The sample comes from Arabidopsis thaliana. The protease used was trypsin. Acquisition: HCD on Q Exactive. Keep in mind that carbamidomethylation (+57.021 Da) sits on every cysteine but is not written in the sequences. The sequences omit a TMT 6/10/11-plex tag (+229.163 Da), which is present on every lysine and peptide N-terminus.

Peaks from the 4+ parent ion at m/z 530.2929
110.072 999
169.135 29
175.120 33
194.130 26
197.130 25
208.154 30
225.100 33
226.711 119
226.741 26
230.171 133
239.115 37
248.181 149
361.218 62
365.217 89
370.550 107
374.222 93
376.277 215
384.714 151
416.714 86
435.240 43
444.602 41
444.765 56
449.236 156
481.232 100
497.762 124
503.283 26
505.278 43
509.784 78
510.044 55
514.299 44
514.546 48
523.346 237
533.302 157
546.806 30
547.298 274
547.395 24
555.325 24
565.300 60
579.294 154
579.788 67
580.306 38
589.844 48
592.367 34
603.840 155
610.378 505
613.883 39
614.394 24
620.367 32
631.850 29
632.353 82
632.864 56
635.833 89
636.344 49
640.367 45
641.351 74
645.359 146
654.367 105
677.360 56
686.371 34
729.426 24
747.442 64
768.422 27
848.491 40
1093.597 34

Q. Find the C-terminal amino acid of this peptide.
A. Lysine (K).

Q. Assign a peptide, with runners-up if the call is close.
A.
1. M(+15.99)RPSDEPVLTHSFK - 90%

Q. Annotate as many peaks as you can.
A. 110.07 is immonium H, 169.14 is PV-CO internal, 197.13 is PV internal, 225.10 is HS internal, 230.17 is intact tag, 239.12 is TH internal, 365.22 is y4-H2O++, 374.22 is y4++, 376.28 is y1+, 416.71 is b5++, 481.23 is b6++, 514.30 is parent-CH4SO++++, 514.55 is parent-CH4SO++++ M+1, 523.35 is y2+, 533.30 is b2+, 579.29 is b8++, 579.79 is b8++ M+1, 592.37 is y3-H2O+, 610.38 is y3+, 635.83 is b9++, 636.34 is b9++ M+1, 677.36 is b10-H2O++, 686.37 is b10++, 729.43 is y4-H2O+, 747.44 is y4+, 768.42 is b5-CH4SO+, 848.49 is y5+, 1093.60 is b8-CH4SO+